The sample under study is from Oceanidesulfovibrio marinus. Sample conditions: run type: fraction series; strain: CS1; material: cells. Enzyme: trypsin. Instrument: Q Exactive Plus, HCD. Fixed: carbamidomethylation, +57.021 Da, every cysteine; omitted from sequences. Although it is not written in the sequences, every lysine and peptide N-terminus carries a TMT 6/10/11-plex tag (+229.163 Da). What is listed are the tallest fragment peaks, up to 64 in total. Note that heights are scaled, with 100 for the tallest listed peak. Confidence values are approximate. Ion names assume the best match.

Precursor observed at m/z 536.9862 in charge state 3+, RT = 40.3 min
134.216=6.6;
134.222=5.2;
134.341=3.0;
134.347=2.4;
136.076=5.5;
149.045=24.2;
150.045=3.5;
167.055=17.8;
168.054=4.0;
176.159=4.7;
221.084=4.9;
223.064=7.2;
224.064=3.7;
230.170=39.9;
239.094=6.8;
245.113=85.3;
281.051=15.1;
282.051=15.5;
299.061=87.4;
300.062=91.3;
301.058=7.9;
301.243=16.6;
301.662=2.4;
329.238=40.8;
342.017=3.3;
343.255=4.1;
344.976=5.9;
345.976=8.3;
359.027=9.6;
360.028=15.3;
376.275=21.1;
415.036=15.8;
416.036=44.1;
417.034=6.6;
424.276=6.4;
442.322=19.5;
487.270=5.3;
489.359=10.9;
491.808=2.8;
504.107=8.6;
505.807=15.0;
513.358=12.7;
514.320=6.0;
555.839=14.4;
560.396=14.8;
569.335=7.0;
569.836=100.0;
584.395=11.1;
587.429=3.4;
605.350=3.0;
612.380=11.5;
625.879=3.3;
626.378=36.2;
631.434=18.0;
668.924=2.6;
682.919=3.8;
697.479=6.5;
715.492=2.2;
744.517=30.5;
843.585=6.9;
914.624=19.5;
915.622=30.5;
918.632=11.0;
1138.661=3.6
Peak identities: 245.113 [y(2) +PE], 587.429 [b(1) +K], 424.276 [b(3)²⁺ +PY], 505.807 [b(4)²⁺ +Y], 1138.661 [b(5) +Q], 569.836 [b(5)²⁺], 626.378 [b(6)²⁺ +I], 682.919 [b(7)²⁺ +I], 136.076 [immonium Y], 230.170 [intact tag]
Rank 1: KPYYQIIPE (confidence 99%)
Formula: C72[13C]8H123N13[15N]2O19 | Intensity explained: 28% | Organism: Oceanidesulfovibrio marinus | Observed mass: 1607.937 Da | Order taken from the database: P2-Y3, P8-E9